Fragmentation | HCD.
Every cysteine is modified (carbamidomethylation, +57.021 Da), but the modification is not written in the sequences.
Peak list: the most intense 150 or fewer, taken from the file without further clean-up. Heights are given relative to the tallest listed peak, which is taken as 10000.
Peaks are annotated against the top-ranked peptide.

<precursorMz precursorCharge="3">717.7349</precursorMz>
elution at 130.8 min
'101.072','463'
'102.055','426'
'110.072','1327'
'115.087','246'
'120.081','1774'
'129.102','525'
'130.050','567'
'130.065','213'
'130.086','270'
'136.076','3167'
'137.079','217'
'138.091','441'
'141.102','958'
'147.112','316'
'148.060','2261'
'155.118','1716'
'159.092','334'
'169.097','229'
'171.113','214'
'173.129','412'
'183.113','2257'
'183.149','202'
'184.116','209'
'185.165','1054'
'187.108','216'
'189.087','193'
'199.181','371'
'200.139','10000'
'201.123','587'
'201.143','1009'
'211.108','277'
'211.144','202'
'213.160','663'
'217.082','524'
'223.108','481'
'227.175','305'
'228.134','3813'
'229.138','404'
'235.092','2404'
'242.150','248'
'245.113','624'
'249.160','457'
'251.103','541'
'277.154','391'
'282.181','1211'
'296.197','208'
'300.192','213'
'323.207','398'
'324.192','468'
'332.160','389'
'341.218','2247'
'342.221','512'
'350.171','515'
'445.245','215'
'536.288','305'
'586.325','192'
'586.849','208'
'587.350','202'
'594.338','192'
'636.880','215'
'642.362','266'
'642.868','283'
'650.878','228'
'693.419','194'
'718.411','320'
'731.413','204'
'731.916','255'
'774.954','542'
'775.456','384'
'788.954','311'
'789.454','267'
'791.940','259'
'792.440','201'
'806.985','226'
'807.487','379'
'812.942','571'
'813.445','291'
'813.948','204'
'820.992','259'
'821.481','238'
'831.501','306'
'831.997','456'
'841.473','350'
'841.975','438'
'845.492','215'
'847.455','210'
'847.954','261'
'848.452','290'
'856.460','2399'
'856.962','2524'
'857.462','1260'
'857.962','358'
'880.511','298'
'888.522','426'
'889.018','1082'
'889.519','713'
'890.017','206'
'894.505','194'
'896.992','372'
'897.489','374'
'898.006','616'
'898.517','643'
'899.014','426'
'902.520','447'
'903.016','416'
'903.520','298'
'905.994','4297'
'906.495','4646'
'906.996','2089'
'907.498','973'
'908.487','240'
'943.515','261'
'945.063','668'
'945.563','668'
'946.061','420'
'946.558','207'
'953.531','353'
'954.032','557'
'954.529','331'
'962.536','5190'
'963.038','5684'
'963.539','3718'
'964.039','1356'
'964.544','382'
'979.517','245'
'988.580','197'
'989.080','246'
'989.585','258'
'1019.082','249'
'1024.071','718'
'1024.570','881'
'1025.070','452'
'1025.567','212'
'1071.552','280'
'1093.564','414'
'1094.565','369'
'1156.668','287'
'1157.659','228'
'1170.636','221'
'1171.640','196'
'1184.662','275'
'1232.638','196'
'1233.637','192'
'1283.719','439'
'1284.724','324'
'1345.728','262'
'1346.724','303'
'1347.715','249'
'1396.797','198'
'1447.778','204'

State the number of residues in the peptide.
18 residues in total.

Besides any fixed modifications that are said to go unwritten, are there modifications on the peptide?
Nope.

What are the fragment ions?
a2 200.139, y16(2+) iso1 963.038, y16(2+) 962.536, y15(2+) iso1 906.495, y15(2+) 905.994, b2 228.134, y16(2+) iso2 963.539, Y immonium 136.076, y14(2+) iso1 856.962, y2 235.092, y14(2+) 856.460, y1 148.060, internal-LS-H2O 183.113, b3 341.218, y15(2+) iso2 906.996, y16(2+) iso3 964.039, y14(2+) iso2 857.462, internal-LVS-H2O 282.181, internal-LV-CO 185.165, a2 iso1 201.143, y15(2+) iso3 907.498, internal-LV 213.160, internal-LS 201.123, y13(2+) 812.942, y1-H2O 130.050, y16-NH3(2+) 954.032, internal-SY 251.103, y2-H2O 217.082, internal-VSY 350.171, b3 iso1 342.221, internal-SY-CO 223.108, b3-NH3 324.192, Q immonium 101.072, internal-LY-CO 249.160, E immonium 102.055, y9 1093.564, internal-LS-CO 173.129, b2 iso1 229.138, b3-H2O 323.207, internal-LY 277.154, internal-VSY-H2O 332.160, y15-H2O(2+) iso1 897.489, y15-H2O(2+) 896.992, internal-LL-CO 199.181, y9 iso1 1094.565, y14(2+) iso3 857.962, y16-H2O(2+) 953.531, y16-NH3(2+) iso1 954.529, internal-LL 227.175, y11-NH3 iso1 1346.724, y13(2+) iso1 813.445, y14-NH3(2+) iso1 848.452, b2-NH3 211.108, y11-NH3 1345.728, y14-NH3(2+) 847.954, y12(2+) iso1 731.916, y17(2+) 1019.082, internal-QL 242.150, y8 979.517, y7 908.487, internal-VS-H2O 169.097, Y immonium iso1 137.079, internal-VS 187.108, internal-LVS 300.192, y14-H2O(2+) 847.455, internal-LS-H2O iso1 184.116, b10(2+) 586.849, y12(2+) 731.413, y13(2+) iso2 813.948, b10(2+) iso1 587.350, y10-NH3 1232.638, y10-NH3 iso1 1233.637

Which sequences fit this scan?
NLLVSYVLRNARQLYLSE [confident, 99%]

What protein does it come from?
Immediate early response gene 5-like protein (IER5L, Q5T953), residues 33 to 50.

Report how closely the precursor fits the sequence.
m/z (calc) = 717.7355; error = -0.9 ppm.

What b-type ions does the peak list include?
b2, b3 and b10.

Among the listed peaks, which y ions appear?
y1, y2, y7, y8, y9, y12, y13, y14, y15, y16 and y17.